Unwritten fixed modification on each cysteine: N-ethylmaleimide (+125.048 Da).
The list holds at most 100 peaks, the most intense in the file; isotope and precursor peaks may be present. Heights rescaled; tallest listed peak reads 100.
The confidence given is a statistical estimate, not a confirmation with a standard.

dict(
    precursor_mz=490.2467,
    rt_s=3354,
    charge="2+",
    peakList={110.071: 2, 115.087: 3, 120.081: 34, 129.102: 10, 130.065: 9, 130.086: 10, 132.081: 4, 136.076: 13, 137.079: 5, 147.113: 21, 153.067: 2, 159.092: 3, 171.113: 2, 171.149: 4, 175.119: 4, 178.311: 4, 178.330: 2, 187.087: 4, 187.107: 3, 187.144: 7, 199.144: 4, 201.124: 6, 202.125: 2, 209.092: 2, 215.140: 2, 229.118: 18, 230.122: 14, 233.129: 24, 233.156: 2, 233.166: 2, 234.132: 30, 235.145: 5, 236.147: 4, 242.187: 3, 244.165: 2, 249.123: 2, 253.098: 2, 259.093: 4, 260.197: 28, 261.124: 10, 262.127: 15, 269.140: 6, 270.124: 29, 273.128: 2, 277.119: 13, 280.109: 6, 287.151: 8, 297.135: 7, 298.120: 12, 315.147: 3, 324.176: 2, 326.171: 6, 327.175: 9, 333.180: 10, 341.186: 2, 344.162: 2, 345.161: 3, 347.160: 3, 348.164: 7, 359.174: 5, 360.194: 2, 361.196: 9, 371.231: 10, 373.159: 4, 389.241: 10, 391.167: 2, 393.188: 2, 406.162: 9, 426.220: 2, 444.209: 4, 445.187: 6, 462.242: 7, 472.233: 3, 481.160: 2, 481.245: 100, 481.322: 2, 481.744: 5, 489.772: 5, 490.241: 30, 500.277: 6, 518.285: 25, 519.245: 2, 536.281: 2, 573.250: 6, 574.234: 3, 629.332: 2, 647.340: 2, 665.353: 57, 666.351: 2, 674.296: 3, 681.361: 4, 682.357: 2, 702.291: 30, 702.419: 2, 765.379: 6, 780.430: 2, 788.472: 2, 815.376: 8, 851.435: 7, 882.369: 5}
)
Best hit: QWFEEIK, probability 99%
Mass error: -2.3 ppm | Bonds covered: 6 of 6 | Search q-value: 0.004 | Observed mass: 978.479 Da | Residues the ladder does not order: none
Fragment annotation: y1 (147.11) | y2 (260.20) | y3 (389.24) | y4 (518.29) | y5 (665.35) | y5 2+ (333.18) | y6 (851.44) | y6 2+ (426.22) | b2 (315.15) | y1-H2O (129.10) | y1-NH3 (130.09) | y2-H2O (242.19) | y3-H2O (371.23) | y4-H2O (500.28) | y5-H2O (647.34) | y5-H2O 2+ (324.18) | b2-H2O (297.14) | b2-NH3 (298.12) | b3-H2O (444.21) | b3-NH3 (445.19) | b4-H2O (573.25) | b4-NH3 (574.23) | b5-H2O (702.29) | b6-H2O (815.38) | a2 (287.15) | precursor-H2O 2+ (481.25) | internal FE-CO (249.12) | internal EE (259.09) | internal FE (277.12) | internal FEE (406.16) | internal FEEI (519.25) | imm(F) (120.08) | imm(W) (159.09) | precursor-H2O 2+ 13C (481.74) | y5 13C (666.35)

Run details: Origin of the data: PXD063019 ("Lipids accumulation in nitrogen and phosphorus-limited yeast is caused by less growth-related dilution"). Species listed for the study: Yarrowia lipolytica and Rhodotorula toruloides. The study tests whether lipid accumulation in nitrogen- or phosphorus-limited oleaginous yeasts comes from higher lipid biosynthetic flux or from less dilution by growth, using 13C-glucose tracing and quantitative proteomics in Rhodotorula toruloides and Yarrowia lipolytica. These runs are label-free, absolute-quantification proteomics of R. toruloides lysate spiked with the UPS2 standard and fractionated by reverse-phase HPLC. Conditions of this sample: strain: IFO0880; material: cells; method: label-free data-dependent acquisition, Orbitrap Fusion Lumos. Digestion enzyme: trypsin. Fragmentation by HCD.